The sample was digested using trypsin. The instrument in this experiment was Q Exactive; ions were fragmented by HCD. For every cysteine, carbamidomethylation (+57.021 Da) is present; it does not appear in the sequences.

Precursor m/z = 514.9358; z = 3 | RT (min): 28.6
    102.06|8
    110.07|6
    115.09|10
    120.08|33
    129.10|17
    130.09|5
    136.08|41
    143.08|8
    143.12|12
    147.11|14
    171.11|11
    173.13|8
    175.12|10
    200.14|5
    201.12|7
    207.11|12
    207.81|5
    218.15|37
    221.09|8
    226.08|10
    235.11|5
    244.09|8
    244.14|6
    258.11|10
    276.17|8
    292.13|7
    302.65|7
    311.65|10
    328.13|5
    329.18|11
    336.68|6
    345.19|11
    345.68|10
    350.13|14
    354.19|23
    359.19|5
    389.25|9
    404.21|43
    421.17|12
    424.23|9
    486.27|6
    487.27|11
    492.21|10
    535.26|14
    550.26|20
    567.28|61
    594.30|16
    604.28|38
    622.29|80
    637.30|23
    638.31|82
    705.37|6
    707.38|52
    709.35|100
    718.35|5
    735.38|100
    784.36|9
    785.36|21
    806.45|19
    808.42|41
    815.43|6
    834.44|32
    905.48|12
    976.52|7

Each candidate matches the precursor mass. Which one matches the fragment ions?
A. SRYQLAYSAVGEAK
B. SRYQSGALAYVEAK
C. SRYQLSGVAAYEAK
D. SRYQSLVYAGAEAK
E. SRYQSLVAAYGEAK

Option: E; peptide: SRYQSLVAAYGEAK.

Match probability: 0.99
Interpreted peaks:
imm(E) 102.06
int. AA-CO 115.09
y1-H2O 129.10
y1-NH3 130.09
imm(Y) 136.08
int. AA 143.08
int. VA-CO 143.12
y1 147.11
int. VA 171.11
y2-H2O 200.14
y2-NH3 201.12
int. AY-CO 207.11
y2 218.15
int. YG 221.09
int. AY 235.11
b2 244.14
int. GEA 258.11
int. YQ 292.13
b5-H2O^2 302.65
b5^2 311.65
y3-H2O 329.18
int. YGE 350.13
b6-H2O^2 359.19
y4 404.21
int. AYGE 421.17
b4 535.26
y5 567.28
a5 594.30
b5-H2O 604.28
b5 622.29
y6 638.31
a6 707.38
y7 709.35
b6-NH3 718.35
b6 735.38
a7 806.45
y8 808.42
b7 834.44
b8 905.48
b9 976.52